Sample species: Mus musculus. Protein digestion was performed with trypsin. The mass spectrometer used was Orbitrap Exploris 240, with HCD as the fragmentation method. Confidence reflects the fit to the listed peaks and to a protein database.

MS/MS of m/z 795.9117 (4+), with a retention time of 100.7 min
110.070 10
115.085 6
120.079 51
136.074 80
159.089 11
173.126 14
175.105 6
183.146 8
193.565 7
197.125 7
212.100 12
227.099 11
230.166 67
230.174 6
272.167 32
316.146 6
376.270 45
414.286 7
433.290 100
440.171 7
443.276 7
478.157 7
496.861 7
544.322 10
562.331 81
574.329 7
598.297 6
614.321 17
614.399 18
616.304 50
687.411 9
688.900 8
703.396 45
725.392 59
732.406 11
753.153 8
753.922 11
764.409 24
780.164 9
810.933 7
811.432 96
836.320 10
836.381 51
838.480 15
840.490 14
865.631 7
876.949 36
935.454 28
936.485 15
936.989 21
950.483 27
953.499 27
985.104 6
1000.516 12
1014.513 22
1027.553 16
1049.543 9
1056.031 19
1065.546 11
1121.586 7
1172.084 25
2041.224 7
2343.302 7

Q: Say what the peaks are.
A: y1 at 376.270, y2 at 433.290, y3 at 562.331, y4 at 725.392, y5 at 838.480, y6 at 953.499, b4 at 616.304, b6 at 836.381, b7 at 935.454, b9^2 at 703.396, b10^2 at 753.922, b11^2 at 811.432, b12^2 at 876.949, b13^2 at 950.483, b14^2 at 1014.513, b17^2 at 1172.084, y3-H2O at 544.322, b4-H2O at 598.297, b15-H2O^2 at 1056.031, int TVD at 316.146, int K(tmt)TD at 574.329, int IK(tmt)TD at 687.411, Imm-F at 120.079, Imm-Y at 136.074, tag ion at 230.166

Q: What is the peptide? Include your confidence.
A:
1) (tmt)-AAEDYGVIK(tmt)TDMFQTVDLYEGK(tmt)	0.99

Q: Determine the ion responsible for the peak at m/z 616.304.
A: At m/z 616.304: b4, corresponding to the first 4 residues (AAED), charge 1+.

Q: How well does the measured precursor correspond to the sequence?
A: The calculated value is m/z 795.9240, and the resulting error is -15.5 ppm.